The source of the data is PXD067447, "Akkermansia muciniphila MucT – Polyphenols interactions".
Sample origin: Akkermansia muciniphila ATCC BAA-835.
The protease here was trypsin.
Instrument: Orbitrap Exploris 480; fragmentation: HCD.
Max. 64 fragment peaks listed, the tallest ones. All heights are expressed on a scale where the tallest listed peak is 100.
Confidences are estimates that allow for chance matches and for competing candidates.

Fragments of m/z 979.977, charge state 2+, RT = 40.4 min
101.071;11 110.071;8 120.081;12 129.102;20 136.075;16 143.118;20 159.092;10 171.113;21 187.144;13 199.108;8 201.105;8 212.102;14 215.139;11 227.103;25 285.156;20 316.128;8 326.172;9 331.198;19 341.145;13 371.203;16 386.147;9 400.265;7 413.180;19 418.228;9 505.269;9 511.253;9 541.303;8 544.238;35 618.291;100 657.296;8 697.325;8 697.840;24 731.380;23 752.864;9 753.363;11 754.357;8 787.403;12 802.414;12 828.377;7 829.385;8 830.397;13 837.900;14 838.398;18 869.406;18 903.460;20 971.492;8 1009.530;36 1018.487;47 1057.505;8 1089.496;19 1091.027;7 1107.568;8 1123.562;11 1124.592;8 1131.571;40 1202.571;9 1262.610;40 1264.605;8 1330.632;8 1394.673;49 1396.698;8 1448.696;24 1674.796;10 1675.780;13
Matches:
#1 AVNPEWMIDTALPCSPSK | 99%
Modified residues: none | Backbone bonds with an ion: 12 of 17 | Protein: 5-oxopent-3-ene-1,2,5-tricarboxylate decarboxylase (Amuc_0064, B2ULC0) | Precursor neutral mass: 1957.939 Da | Residues the ladder does not order: A1-V2, P4-E5, P13-C14, P16-K18
Assignments:
129.102 → y1-H2O+
143.118 → a2+
159.092 → imm. W
171.113 → b2+
199.108 → internal PE-CO
212.102 → internal NP
227.103 → internal PE
285.156 → b3+
316.128 → internal EW
331.198 → y3+
341.145 → internal NPE
413.180 → internal PEW
418.228 → y4+
511.253 → b5+
618.291 → y6+
697.325 → b6+
731.380 → y7+
802.414 → y8+
828.377 → b7+
829.385 → y15-NH3++
837.900 → y15++
838.398 → y15++ isotope
903.460 → y9+
1018.487 → y10+
1131.571 → y11+
1262.610 → y12+
1448.696 → y13+
1674.796 → y15+